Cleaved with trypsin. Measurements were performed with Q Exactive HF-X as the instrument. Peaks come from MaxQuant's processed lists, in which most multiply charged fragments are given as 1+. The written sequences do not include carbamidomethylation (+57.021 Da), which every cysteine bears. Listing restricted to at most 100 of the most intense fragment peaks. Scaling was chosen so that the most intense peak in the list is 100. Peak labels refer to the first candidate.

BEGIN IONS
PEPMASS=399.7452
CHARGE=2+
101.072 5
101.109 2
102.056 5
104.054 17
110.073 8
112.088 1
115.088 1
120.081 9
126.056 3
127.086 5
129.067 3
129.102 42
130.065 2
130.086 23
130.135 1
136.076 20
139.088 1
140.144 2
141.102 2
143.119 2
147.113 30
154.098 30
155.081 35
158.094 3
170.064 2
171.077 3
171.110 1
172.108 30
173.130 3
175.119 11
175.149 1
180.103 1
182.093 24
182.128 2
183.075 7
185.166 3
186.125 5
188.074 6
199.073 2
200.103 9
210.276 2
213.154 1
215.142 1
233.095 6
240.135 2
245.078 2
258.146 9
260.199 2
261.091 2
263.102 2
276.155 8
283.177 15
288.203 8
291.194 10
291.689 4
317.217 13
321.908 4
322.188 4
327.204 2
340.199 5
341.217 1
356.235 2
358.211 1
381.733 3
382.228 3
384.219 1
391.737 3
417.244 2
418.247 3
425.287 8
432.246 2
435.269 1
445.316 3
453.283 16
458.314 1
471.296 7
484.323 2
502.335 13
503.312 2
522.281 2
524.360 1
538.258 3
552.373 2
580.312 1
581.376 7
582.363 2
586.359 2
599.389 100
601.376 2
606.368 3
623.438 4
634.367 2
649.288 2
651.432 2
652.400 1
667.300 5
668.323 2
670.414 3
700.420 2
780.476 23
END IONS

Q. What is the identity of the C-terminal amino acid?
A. K (lysine).

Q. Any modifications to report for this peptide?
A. No, none to report.

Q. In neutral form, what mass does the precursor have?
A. 797.476 Da [(m/z − 1.00728) × 2].

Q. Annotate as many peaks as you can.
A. 147.113 is y1 +K; 260.199 is y2 +L; 317.217 is y3 +G; 445.316 is y4 +K; 502.335 is y5 +G; 599.389 is y6 +P; 670.414 is y7 +A; 200.103 is b2 +QA; 129.102 is y1-H2O; 130.086 is y1-NH3; 582.363 is y6-NH3; 291.689 is y6-NH3^2+; 327.204 is y7-NH3^2+; 182.093 is b2-H2O; 183.075 is b2-NH3; 522.281 is b6-NH3; 634.367 is b7-H2O; 101.072 is a1; 172.108 is a2; 283.177 is internal PGK; 340.199 is internal PGKG; 356.235 is internal GKGL; 453.283 is internal PGKGL; 101.109 is immonium K

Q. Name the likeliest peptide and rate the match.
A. {"QAPGKGLK": "99%"}

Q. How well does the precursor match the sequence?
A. The error is -0.1 ppm relative to the theoretical m/z of 399.7452.

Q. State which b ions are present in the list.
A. b2.

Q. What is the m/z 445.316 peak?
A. m/z 445.316 = y4; the last 4 residues (KGLK), charge 1+.